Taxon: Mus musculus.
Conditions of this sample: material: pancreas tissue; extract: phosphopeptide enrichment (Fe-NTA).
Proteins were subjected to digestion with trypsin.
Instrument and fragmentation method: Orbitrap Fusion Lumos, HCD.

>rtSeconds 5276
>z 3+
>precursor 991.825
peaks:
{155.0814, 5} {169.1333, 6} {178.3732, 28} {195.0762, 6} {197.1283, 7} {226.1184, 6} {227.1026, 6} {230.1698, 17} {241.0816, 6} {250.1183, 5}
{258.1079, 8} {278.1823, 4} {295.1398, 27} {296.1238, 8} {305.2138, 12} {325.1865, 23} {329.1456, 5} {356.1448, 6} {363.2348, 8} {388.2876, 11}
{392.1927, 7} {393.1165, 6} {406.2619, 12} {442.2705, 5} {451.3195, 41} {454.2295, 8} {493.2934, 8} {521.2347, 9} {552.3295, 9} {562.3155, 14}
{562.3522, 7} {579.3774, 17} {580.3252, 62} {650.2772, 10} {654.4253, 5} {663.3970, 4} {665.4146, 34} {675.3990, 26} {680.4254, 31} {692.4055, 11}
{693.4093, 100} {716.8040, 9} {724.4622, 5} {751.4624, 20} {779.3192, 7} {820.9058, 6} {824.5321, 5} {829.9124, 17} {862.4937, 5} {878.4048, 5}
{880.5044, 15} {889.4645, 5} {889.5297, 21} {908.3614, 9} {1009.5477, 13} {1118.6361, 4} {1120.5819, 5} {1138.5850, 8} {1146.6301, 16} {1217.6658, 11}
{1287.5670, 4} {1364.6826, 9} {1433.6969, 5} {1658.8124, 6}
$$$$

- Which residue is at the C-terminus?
  The residue is lysine (K).

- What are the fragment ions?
  451.3195 = y1; 579.3774 = y2; 680.4254 = y3; 751.4624 = y4; 880.5044 = y5; 1009.5477 = y6; 1138.5850 = y7; 1364.6826 = y9; 406.2619 = b1; 493.2934 = b2; 580.3252 = b3; 693.4093 = b4; 889.5297 = b6; 1146.6301 = b8; 1217.6658 = b9; 562.3522 = y2-NH3; 663.3970 = y3-NH3; 862.4937 = y5-H2O; 1120.5819 = y7-H2O; 1433.6969 = y10-H3PO4; 1658.8124 = y13-H3PO4; 829.9124 = y13-H3PO4²⁺; 562.3155 = b3-H2O; 675.3990 = b4-H2O; 552.3295 = a3; 665.4146 = a4; 1118.6361 = a8; 155.0814 = internal PG; 169.1333 = internal PV-CO; 197.1283 = internal PV; 226.1184 = internal APG; 227.1026 = internal PE; 258.1079 = internal QE; 325.1865 = internal PVQ; 329.1456 = internal QEA; 356.1448 = internal PEE; 393.1165 = internal PGAS(+79.97); 454.2295 = internal PVQE; 305.2138 = intact tag

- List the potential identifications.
  (+304.21)-TSSIPVQEAPGAS(+79.97)PEEEEATQK(+304.21), 99%

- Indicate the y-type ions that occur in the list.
  y1, y2, y3, y4, y5, y6, y7 and y9.

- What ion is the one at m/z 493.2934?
  What appears at m/z 493.2934 is b2, namely the first 2 residues (TS), charge 1+.